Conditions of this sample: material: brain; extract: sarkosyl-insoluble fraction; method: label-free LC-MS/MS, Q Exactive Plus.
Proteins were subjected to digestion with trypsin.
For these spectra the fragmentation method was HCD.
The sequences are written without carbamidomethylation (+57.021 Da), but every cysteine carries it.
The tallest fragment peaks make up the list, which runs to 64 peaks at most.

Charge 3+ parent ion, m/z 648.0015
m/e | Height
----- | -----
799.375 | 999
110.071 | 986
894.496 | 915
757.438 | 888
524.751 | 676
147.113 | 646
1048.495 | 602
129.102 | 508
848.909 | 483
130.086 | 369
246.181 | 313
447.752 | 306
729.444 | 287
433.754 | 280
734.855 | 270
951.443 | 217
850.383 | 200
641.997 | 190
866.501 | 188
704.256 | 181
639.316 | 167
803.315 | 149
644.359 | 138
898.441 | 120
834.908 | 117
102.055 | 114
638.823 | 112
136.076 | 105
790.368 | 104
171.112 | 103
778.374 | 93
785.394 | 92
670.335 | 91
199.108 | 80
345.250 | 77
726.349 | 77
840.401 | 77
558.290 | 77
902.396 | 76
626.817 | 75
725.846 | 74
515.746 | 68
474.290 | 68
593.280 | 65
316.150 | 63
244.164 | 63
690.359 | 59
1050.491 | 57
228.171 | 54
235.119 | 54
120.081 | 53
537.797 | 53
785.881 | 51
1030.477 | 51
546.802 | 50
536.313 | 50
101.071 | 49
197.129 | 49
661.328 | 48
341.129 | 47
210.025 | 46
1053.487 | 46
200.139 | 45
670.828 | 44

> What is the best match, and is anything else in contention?
VMRTVGIHPTCSEEVVK
Estimated confidence: near certain
Alternatives: none

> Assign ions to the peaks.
[(147.113, "y1"), (246.181, "y2"), (345.250, "y3"), (474.290, "y4"), (690.359, "y6"), (951.443, "y8"), (1048.495, "y9"), (524.751, "y9++"), (593.280, "y10++"), (644.359, "b6"), (757.438, "b7"), (894.496, "b8"), (447.752, "b8++"), (546.802, "b10++"), (626.817, "b11++"), (670.335, "b12++"), (734.855, "b13++"), (799.375, "b14++"), (848.909, "b15++"), (898.441, "b16++"), (129.102, "y1-H2O"), (130.086, "y1-NH3"), (228.171, "y2-H2O"), (1030.477, "y9-H2O"), (515.746, "y9-H2O++"), (537.797, "b10-H2O++"), (661.328, "b12-H2O++"), (725.846, "b13-H2O++"), (790.368, "b14-H2O++"), (840.401, "b15-NH3++"), (729.444, "a7"), (866.501, "a8"), (641.997, "parent-H2O+++"), (171.112, "int(GI)"), (199.108, "int(PT)"), (235.119, "int(HP)"), (704.256, "int(PTCSEE)"), (102.055, "Imm-E"), (110.071, "Imm-H"), (726.349, "b13-H2O++ 13C")]

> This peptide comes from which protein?
Thioredoxin reductase 2, mitochondrial (TXNRD2, Q9NNW7), residues 490 to 506.

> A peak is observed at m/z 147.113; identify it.
mz=147.113; ion=y1; description=the last residue (K), charge 1+